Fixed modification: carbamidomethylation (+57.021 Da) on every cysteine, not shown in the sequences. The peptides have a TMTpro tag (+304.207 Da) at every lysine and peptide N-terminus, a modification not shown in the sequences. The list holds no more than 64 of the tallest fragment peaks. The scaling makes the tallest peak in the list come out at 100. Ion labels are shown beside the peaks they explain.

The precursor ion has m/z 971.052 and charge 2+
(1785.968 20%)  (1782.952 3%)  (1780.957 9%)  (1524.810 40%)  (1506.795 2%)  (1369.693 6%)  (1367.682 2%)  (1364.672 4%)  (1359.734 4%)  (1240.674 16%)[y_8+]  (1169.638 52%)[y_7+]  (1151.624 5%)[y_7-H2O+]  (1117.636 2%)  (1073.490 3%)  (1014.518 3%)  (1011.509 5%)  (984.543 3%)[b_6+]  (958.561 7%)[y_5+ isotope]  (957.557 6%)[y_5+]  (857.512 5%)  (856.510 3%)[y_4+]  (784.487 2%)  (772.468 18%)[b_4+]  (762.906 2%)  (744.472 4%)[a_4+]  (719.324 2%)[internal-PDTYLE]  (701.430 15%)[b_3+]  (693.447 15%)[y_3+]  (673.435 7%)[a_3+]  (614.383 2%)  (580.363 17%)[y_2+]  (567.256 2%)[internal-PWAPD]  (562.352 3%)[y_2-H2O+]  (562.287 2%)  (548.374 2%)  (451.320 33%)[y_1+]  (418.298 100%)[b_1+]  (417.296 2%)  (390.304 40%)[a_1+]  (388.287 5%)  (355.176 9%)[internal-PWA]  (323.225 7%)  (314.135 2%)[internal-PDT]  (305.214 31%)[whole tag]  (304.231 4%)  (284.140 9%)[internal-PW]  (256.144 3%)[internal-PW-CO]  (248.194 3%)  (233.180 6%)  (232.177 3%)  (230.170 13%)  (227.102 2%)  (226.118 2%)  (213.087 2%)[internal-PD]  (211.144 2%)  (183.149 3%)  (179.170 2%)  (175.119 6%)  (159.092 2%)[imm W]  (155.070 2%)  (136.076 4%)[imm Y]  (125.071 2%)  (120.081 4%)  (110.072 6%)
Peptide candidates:
1. LPWAPDTYLEK	very strong
Modifications: only the fixed ones
Formula: C80[13C]14H143N15[15N]4O24
Theoretical neutral mass: 1940.0904 Da
Explained intensity: 68%
Bond coverage: 8 of 10
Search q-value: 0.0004
Source protein: ABI gene family member 3 (ABI3, A0A9F2NIT4)
Taxon: Python bivittatus
Order not fixed by the main ion series: P2-W3, P5-D6

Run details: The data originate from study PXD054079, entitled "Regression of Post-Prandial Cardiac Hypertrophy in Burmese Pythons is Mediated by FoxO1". The sample is from Python bivittatus. The protease here was trypsin. The instrument was Q Exactive HF-X. Charge deconvolution was applied to those fragments whose charge was readable.